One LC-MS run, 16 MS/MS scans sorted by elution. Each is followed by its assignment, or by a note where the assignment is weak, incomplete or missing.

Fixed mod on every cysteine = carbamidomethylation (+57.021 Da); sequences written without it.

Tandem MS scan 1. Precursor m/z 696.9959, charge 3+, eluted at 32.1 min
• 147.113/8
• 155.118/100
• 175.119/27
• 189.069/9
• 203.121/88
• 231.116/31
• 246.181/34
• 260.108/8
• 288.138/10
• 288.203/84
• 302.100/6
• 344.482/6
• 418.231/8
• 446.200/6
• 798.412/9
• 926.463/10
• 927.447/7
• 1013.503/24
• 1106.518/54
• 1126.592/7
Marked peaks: 147.11 -> y1 +K, 246.18 -> y2 +V, 418.23 -> y4 +GD, 798.41 -> y8, 926.46 -> y10 +GA, 1013.50 -> y11 +S, 1126.59 -> y12 +L, 231.12 -> b2 +VM, 288.14 -> b3 +G, 203.12 -> a2, 189.07 -> internal-MG, 260.11 -> internal-MGA, 302.10 -> internal-ADD
What it could be:
#1 VMGAADDAGSSLSGAGSHVGDVK at M+1 0.90
Intensity explained: 47%; Bond coverage: 9 of 22; Observed mass: 2087.966 Da (M+1 peak); Order not shown by the fragments: V1-M2, A4-S11, G14-A15, G16-V19, G20-D21

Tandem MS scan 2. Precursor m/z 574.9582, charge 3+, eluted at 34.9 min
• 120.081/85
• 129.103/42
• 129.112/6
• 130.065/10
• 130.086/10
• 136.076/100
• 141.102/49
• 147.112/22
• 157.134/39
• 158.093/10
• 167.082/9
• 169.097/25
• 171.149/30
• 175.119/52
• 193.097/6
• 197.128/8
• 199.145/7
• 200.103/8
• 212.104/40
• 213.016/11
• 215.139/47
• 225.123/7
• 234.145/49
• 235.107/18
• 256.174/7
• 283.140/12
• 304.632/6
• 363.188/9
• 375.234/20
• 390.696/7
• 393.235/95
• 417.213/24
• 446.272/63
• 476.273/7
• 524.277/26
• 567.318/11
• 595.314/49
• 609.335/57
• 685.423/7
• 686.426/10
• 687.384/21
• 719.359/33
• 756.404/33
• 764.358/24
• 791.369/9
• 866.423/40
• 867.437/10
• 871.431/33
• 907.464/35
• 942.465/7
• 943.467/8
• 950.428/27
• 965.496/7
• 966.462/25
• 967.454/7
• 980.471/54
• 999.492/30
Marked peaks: 175.12 -> y1 +R, 375.23 -> y3 +SL, 446.27 -> y4 +A, 609.34 -> y5 +Y, 756.40 -> y6 +F, 871.43 -> y7 +D, 942.47 -> y8 +A, 999.49 -> y9 +G, 256.17 -> b2 +RV, 393.24 -> b3 +H, 524.28 -> b4 +M, 595.31 -> b5 +A, 390.70 -> b7 2+ +QG, 966.46 -> b9 +AD, 158.09 -> y1-NH3, 120.08 -> b2-NH3 2+, 417.21 -> b8-H2O 2+, 129.11 -> a1, 567.32 -> a5, 200.10 -> internal-AQ, 235.11 -> internal-YA, 136.08 -> Y immonium, 943.47 -> y8 isotope
What it could be:
#1 RVHMAQGADFYASLR at M+1 0.99
Intensity explained: 52%; Bond coverage: 12 of 14; Observed mass: 1721.853 Da (M+1 peak); Order not shown by the fragments: R1-V2, S13-L14

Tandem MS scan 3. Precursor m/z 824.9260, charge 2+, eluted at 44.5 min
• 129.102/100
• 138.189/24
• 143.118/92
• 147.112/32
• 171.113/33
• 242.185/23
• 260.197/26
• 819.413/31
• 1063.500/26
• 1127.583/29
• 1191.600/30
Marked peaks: 147.11 -> y1 +K, 260.20 -> y2 +L, 819.41 -> y6, 171.11 -> b2 +GI, 129.10 -> y1-H2O, 242.19 -> y2-H2O, 143.12 -> a2
What it could be:
#1 GISSLKNEPEWM[Oxidation]LK at M+1 0.70
#2 GISSLKNEPEW[Oxidation]MLK at M+1 0.20
Positional isomers that this scan does not fully resolve.
Observed mass: 1647.837 Da (M+1 peak)

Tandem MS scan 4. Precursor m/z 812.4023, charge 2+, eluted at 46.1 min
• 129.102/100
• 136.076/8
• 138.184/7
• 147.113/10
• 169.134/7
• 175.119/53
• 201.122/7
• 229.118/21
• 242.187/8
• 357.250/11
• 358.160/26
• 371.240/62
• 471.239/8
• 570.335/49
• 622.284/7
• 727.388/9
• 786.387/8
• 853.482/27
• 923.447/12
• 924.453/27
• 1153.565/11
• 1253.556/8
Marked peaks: 175.12 -> y1 +R, 371.24 -> y3 +PV, 786.39 -> y6 +WND, 923.45 -> y7 +H, 229.12 -> b2 +LD, 358.16 -> b3 +E, 201.12 -> a2, 924.45 -> y7 isotope
What it could be:
#1 LDELTQHWNDPVR at M+1 0.98
Intensity explained: 45%; Bond coverage: 6 of 12; Observed mass: 1622.790 Da (M+1 peak); Order not shown by the fragments: L1-D2, L4-Q6, W8-D10, P11-V12

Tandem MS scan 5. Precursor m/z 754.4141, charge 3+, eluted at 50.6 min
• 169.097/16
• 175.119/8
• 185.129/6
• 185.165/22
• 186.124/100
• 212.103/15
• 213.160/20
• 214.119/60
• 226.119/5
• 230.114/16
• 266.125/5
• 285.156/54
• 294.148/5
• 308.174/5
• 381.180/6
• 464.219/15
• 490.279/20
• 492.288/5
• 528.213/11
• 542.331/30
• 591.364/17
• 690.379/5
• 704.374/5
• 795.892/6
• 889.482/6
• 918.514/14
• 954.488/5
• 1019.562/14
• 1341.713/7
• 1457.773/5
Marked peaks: 175.12 -> y1 +R, 490.28 -> y4 +AML, 704.37 -> y6 +VD, 918.51 -> y8 +TL, 1019.56 -> y9 +T, 1341.71 -> y12 +HGK, 214.12 -> b2 +NV, 285.16 -> b3 +A, 294.15 -> y5-H2O 2+, 186.12 -> a2, 185.13 -> internal-AI, 185.17 -> internal-IV-CO, 213.16 -> internal-IV, 308.17 -> internal-VAH
What it could be:
#1 NVAIVAHVDHGKTTLVDAMLR at M+1 0.90
Intensity explained: 67%; Bond coverage: 8 of 20; Observed mass: 2260.220 Da (M+1 peak); Order not shown by the fragments: N1-V2, I4-D9, H10-K12, T14-L15, V16-D17, A18-L20

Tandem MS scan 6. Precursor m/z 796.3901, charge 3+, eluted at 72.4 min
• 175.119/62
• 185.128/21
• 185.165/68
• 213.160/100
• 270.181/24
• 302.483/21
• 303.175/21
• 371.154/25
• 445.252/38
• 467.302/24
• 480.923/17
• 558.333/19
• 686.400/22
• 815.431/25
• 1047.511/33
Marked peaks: 175.12 -> y1 +R, 303.18 -> y3 +GA, 445.25 -> y5 +AA, 558.33 -> y6 +L, 686.40 -> y7 +Q, 815.43 -> y8 +E, 213.16 -> b2 +VL, 270.18 -> b3 +G, 185.17 -> a2, 185.13 -> internal-LA, 371.15 -> internal-PGTD
What it could be:
#1 VLGLTPGTDPCSAACAEQLAAGAR at M+1 0.90
Intensity explained: 82%; Bond coverage: 8 of 23; Observed mass: 2386.148 Da (M+1 peak); Order not shown by the fragments: V1-L2, L4-A16, G22-A23

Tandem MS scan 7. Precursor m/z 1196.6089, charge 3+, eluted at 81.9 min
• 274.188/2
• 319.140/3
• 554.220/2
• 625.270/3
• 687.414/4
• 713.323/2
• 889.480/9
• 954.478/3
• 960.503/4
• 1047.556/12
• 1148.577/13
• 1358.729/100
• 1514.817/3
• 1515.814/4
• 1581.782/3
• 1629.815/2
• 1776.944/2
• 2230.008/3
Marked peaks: 274.19 -> y2 +VR, 687.41 -> y6, 889.48 -> y8 +SD, 960.50 -> y9 +A, 1047.56 -> y10 +S, 1148.58 -> y11 +T, 1358.73 -> y13 +PI, 1514.82 -> y15 +GV, 713.32 -> b9, 954.48 -> b12 +AGI, 1581.78 -> b18, 554.22 -> b7-NH3, 625.27 -> b8-NH3, 319.14 -> internal-FNG, 1515.81 -> y15 isotope
What it could be:
#1 ANEGGAAAAAGIKEGDVVTEFNGVPITSASDLTAQVR at M+1 0.75
#2 ANEGGAAAAAGIKEGDVVTEFN[Deamidated]GVPITSASDLTAQVR 0.10
A deamidated peptide is hard to tell from a heavier isotope of the unmodified one.
Observed mass: 3586.805 Da (M+1 peak)

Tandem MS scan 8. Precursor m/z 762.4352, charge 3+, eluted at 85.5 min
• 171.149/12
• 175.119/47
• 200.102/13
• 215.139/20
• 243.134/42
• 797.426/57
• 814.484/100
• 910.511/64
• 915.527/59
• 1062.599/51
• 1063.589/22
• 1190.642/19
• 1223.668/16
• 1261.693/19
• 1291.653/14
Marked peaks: 175.12 -> y1 +R, 814.48 -> y7, 915.53 -> y8 +T, 1062.60 -> y9 +F, 1190.64 -> y10 +Q, 1261.69 -> y11 +A, 797.43 -> b7, 910.51 -> b8 +I, 200.10 -> internal-QA, 215.14 -> internal-LT, 243.13 -> internal-EL
What it could be:
#1 QRELQAAILAQFTPQTVLTR at M+1 0.90
Intensity explained: 88%; Bond coverage: 8 of 19; Observed mass: 2284.284 Da (M+1 peak); Order not shown by the fragments: Q1-A7, P14-T19

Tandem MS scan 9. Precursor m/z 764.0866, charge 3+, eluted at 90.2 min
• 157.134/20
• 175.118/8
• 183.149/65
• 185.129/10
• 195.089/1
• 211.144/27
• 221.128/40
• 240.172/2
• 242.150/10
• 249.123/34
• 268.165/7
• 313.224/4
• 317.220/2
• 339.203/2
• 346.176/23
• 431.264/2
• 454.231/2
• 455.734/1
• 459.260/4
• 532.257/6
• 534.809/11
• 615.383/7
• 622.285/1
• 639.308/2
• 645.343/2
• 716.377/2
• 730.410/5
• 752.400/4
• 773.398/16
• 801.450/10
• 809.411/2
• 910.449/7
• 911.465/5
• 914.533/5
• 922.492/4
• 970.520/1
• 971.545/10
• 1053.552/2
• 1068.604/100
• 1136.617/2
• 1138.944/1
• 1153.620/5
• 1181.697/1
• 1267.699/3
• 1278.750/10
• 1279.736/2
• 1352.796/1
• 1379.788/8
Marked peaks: 175.12 -> y1 +R, 532.26 -> y4 +PME, 645.34 -> y5 +L, 716.38 -> y6 +A, 773.40 -> y7 +G, 910.45 -> y8 +H, 455.73 -> y8 2+, 1136.62 -> y10 +LL, 185.13 -> b2 +AL, 242.15 -> b3 +G, 1153.62 -> b11, 1379.79 -> b13 +LL, 752.40 -> y13-NH3 2+, 157.13 -> a2, 339.20 -> internal-GALP
What it could be:
#1 ALGVDVVDRLDLLHGALPMER at M+1 0.90
Intensity explained: 21%; Bond coverage: 9 of 20; Observed mass: 2289.238 Da (M+1 peak); Order not shown by the fragments: A1-L2, V4-D11, P18-E20

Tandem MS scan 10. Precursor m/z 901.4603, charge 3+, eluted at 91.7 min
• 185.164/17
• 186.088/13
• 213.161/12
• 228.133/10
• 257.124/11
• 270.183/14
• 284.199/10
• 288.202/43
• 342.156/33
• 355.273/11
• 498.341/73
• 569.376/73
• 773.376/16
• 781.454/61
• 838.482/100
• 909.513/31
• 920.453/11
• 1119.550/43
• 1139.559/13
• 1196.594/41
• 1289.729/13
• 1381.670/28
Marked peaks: 288.20 -> y2 +IR, 498.34 -> y4 +PL, 569.38 -> y5 +A, 781.45 -> y7 +PD, 838.48 -> y8 +G, 909.51 -> y9 +A, 1139.56 -> y11 +DD, 1196.59 -> y12 +G, 1381.67 -> y14 +GQ, 213.16 -> b2 +LV, 270.18 -> b3 +G, 185.16 -> a2, 186.09 -> internal-GQ, 257.12 -> internal-AGQ
What it could be:
#1 LVGLQM[Oxidation]YDAQIAGQGDDAGPDAPLIR at M+2 0.85
Intensity explained: 78%; Bond coverage: 11 of 25; Observed mass: 2701.359 Da (M+2 peak); Order not shown by the fragments: L1-V2, L4-A12, G13-Q14, P20-D21, P23-L24, I25-R26

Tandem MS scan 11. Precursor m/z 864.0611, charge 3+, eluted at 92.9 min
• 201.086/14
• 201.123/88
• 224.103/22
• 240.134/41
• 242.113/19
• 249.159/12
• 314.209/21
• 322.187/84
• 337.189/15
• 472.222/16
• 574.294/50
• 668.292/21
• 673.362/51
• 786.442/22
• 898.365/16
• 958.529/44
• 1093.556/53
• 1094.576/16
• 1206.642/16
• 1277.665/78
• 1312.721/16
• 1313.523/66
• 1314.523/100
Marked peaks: 322.19 -> y2 +FR, 668.29 -> y5 +ACD, 898.37 -> y7 +TE, 1313.52 -> y11, 201.12 -> b2 +TV, 314.21 -> b3 +L, 240.13 -> internal-PAA, 1314.52 -> y11 isotope
What it could be:
#1 TVLYFYPAAM[Oxidation]TPGCTTEACDFR at M+3 0.85
Intensity explained: 50%; Bond coverage: 6 of 21; Observed mass: 2589.161 Da (M+3 peak); Order not shown by the fragments: T1-V2, Y4-T11, P12-T15, T16-E17, A18-D20, F21-R22

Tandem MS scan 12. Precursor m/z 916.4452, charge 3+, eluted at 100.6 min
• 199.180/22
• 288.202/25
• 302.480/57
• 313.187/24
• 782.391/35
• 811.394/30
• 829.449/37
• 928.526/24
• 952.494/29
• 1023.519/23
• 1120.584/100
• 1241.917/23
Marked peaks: 288.20 -> y2 +LR, 782.39 -> y6, 952.49 -> y8 +GI, 1023.52 -> y9 +A, 1120.58 -> y10 +P, 811.39 -> b6
What it could be:
#1 KYQDIYPLNFDNDPAGIYAEMLR at M+1 0.80
Observed mass: 2746.314 Da (M+1 peak)

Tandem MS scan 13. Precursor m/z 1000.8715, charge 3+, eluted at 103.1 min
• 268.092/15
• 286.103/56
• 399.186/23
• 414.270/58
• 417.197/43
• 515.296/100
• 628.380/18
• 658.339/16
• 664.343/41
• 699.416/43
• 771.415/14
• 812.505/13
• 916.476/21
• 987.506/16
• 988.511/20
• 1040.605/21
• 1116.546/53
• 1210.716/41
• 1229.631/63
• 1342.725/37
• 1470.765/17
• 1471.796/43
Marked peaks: 515.30 -> y5, 628.38 -> y6 +L, 699.42 -> y7 +A, 812.51 -> y8 +L, 1040.61 -> y10 +DL, 1210.72 -> y12 +GI, 664.34 -> b7
What it could be:
#1 EGGHLVAPGDLGENITTQGIDLLALPVGSR at M+1 0.55
Observed mass: 2999.593 Da (M+1 peak)

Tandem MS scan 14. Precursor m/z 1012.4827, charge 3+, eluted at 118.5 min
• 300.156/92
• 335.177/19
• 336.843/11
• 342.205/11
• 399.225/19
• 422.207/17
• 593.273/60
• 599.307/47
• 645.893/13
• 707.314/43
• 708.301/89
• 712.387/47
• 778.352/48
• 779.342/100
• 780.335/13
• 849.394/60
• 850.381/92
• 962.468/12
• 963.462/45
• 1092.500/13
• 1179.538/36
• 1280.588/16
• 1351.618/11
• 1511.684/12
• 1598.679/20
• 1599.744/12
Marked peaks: 335.18 -> y3 +GMK, 422.21 -> y4 +S, 593.27 -> y6 +GN, 708.30 -> y7 +N[Deamidated], 779.34 -> y8 +A, 850.38 -> y9 +A, 963.46 -> y10 +L, 1092.50 -> y11 +E, 1179.54 -> y12 +S, 1280.59 -> y13 +T, 1351.62 -> y14 +A, 1598.68 -> y16 +SC, 300.16 -> b3 +GEL, 399.23 -> b4 +V, 599.31 -> b6 +EA, 712.39 -> b7 +I, 342.21 -> internal-ELV
What it could be:
#1 GELVEAIQDLGAAGISCATSELAAN[Deamidated]GNSGMK 0.90
Intensity explained: 77%; Bond coverage: 16 of 30; Observed mass: 3034.426 Da; Order not shown by the fragments: G1-L3, E5-A6, Q8-I15, S16-C17, G26-N27, G29-K31

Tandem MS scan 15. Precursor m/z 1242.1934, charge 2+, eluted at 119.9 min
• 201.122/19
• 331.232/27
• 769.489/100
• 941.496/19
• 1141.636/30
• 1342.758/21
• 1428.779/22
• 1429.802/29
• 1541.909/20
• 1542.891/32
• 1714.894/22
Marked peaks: 331.23 -> y3 +LAK, 769.49 -> y7, 1141.64 -> y11, 1428.78 -> y14 +SSL, 1541.91 -> y15 +L, 941.50 -> b9, 201.12 -> y2-NH3
What it could be:
#1 LVKDAADEVLSSLGVTDPLLDLAK at M+1 0.60
Observed mass: 2482.372 Da (M+1 peak)

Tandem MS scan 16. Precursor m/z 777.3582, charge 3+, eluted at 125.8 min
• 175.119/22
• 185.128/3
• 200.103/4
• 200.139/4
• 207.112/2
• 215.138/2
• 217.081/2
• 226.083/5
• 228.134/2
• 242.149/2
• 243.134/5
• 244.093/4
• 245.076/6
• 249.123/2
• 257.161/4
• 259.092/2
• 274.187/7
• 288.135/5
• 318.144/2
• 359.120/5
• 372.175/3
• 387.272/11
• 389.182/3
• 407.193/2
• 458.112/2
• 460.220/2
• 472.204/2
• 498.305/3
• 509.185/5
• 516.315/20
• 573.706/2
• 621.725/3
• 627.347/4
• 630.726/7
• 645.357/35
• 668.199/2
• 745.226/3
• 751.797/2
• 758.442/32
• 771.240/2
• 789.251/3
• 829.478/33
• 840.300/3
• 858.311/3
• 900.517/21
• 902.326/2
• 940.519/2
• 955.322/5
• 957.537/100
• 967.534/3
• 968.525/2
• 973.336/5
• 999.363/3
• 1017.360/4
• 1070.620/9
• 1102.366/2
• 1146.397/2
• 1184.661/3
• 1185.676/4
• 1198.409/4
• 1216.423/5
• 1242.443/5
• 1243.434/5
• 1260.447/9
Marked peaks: -
What it could be: unassigned
Observed mass: 2329.053 Da

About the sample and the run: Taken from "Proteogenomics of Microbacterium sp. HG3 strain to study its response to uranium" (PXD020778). This sample is of Microbacterium sp. origin. Experimental condition: strain: HG3. The proteins underwent trypsin digestion. Instrument | Q Exactive HF.